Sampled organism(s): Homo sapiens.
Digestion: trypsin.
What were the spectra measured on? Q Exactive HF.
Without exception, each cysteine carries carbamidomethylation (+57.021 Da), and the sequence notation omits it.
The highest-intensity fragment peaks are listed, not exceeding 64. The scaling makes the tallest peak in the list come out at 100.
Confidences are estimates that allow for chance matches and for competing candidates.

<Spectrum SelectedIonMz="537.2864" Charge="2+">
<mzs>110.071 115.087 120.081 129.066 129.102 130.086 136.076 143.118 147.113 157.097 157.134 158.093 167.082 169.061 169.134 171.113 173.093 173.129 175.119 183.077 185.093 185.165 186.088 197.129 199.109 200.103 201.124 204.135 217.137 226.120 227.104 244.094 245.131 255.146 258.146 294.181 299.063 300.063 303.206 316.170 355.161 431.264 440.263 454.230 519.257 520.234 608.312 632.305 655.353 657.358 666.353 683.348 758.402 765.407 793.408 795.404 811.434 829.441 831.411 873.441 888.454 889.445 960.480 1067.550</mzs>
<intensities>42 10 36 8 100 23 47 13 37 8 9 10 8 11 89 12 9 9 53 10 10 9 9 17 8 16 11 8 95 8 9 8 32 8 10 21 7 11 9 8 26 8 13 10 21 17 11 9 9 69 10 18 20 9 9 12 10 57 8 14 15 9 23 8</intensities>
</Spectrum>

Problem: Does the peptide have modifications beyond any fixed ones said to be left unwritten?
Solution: No.

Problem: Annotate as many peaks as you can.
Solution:
129.102 → y1-18
130.086 → y1-17
147.113 → y1
204.135 → y2
217.137 → a2
245.131 → b2
303.206 → y3
316.170 → b3
355.161 → PEQ internal
431.264 → y4
454.230 → PEQV internal
657.358 → y6
758.402 → y7
811.434 → y8-18
829.441 → y8
960.480 → y9

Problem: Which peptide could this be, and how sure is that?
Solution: IMATPEQVGK, probability 99%

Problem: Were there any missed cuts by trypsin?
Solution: There are none.

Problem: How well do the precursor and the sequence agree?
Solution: Using the theoretical m/z of 537.2866, one obtains an error of -0.4 ppm.